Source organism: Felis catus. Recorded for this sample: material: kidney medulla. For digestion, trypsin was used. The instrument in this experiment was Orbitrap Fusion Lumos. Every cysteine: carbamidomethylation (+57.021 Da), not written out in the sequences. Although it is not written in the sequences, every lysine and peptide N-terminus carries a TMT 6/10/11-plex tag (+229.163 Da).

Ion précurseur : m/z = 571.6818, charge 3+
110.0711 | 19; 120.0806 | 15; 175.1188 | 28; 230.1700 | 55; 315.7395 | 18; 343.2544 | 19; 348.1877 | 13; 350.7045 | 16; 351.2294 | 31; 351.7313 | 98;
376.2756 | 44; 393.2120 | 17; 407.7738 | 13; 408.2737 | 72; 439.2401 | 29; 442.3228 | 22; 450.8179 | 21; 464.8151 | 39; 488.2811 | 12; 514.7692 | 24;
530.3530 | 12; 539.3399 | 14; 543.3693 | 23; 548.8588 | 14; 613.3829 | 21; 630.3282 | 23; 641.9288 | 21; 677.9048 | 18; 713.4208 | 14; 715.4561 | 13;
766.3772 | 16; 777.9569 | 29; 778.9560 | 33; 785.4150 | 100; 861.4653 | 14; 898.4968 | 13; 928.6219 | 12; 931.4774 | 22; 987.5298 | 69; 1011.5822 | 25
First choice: KDLIPAEEALR
Conf.: confident, 99%
Close rivals: none
PTMs: only the fixed ones | Theoretical neutral mass: 1712.0238 Da | Precursor mass error: -0.1 ppm | Cleavages seen: 8 of 10 | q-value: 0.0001 | Source protein: Plectin (PYGM, A0ABI7VTX6) | Precursor neutral mass: 1712.024 Da | Stretches of unproven order: K1-D2, P5-A6
Fragment ions: {"175.1188": "y1", "230.1700": "tag ion", "351.7313": "b2^2", "393.2120": "y7^2", "408.2737": "b3^2", "464.8151": "b4^2", "488.2811": "y4", "548.8588": "b6^2", "613.3829": "b7^2", "677.9048": "b8^2", "713.4208": "b9^2", "785.4150": "y7", "898.4968": "y8", "928.6219": "b4", "1011.5822": "y9"}